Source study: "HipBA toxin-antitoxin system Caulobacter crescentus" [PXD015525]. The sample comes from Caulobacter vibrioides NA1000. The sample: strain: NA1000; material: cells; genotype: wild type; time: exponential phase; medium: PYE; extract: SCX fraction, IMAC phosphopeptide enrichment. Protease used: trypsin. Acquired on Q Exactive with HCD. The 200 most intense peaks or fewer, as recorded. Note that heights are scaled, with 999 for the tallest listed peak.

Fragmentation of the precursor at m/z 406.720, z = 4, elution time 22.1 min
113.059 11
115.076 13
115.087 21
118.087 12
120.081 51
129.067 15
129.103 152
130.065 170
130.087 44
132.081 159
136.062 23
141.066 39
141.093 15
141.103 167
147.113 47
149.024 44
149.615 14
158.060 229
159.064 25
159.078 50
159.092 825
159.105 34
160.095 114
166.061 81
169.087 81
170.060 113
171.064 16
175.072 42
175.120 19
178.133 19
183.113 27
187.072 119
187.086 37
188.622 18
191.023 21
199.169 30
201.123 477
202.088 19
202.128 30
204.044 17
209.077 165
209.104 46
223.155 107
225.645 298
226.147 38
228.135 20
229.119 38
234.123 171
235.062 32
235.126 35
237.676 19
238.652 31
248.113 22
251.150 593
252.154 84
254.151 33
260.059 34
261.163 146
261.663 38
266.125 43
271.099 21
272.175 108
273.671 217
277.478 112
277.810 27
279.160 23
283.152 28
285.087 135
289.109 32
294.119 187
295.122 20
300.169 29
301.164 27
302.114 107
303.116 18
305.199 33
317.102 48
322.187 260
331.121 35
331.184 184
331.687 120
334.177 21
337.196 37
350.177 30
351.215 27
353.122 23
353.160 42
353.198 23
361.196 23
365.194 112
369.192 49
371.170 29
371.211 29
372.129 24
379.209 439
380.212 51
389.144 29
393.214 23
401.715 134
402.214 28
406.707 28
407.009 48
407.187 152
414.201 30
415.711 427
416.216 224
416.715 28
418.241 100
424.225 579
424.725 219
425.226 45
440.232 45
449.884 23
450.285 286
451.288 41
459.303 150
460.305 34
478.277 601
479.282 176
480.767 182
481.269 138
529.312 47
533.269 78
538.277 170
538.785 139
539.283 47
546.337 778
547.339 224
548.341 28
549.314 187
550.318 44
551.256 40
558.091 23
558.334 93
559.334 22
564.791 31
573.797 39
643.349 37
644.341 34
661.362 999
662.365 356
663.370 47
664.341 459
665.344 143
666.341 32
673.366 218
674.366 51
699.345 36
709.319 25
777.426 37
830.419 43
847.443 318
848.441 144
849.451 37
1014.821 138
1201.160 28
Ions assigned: 147.113 is y1 +K, 459.303 is y4 +GRV, 546.337 is y5 +S, 273.671 is y5++, 661.362 is y6 +D, 331.184 is y6++, 847.443 is y7 +W, 424.225 is y7++, 283.152 is y7+++, 480.767 is y8++ +L, 538.277 is y9++ +D, 573.797 is y10++ +A, 251.150 is b2 +LH, 322.187 is b3 +A, 379.209 is b4 +G, 478.277 is b5 +V, 549.314 is b6 +A, 664.341 is b7 +D, 777.426 is b8 +L, 129.103 is y1-H2O, 130.087 is y1-NH3, 529.312 is y5-NH3, 643.349 is y6-H2O, 644.341 is y6-NH3, 830.419 is y7-NH3, 415.711 is y7-NH3++, 564.791 is y10-H2O++, 361.196 is b4-H2O, 223.155 is a2, 351.215 is a4, 450.285 is a5, 129.067 is internal AG, 187.072 is internal AD, 201.123 is internal DL-CO, 209.104 is internal HA, 228.135 is internal AGV, 229.119 is internal DL, 266.125 is internal HAG, 272.175 is internal LW-CO, 300.169 is internal LW, 301.164 is internal SGR, 302.114 is internal WD, 365.194 is internal HAGV, 389.144 is internal WDS, 159.092 is imm. W, 160.095 is imm. W 13C, 202.128 is internal DL-CO 13C, 252.154 is b2 13C, 303.116 is internal WD 13C, 331.687 is y6++ 13C, 380.212 is b4 13C, 416.216 is y7-NH3++ 13C, 416.715 is y7-NH3++ 13C2, 424.725 is y7++ 13C, 425.226 is y7++ 13C2, 451.288 is a5 13C, 460.305 is y4 13C, 479.282 is b5 13C, 481.269 is y8++ 13C, 547.339 is y5 13C, 548.341 is y5 13C2, 550.318 is b6 13C, 662.365 is y6 13C, 663.370 is y6 13C2, 665.344 is b7 13C, 848.441 is y7 13C, 849.451 is y7 13C2
ID: LHAGVADLWDSGRVK
Confidence: firm
Lower-ranked matches: nothing close
Bond coverage: 11 of 14
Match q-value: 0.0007
Measured neutral mass: 1622.851 Da
Residues whose order the peaks leave open: L1-H2, G12-V14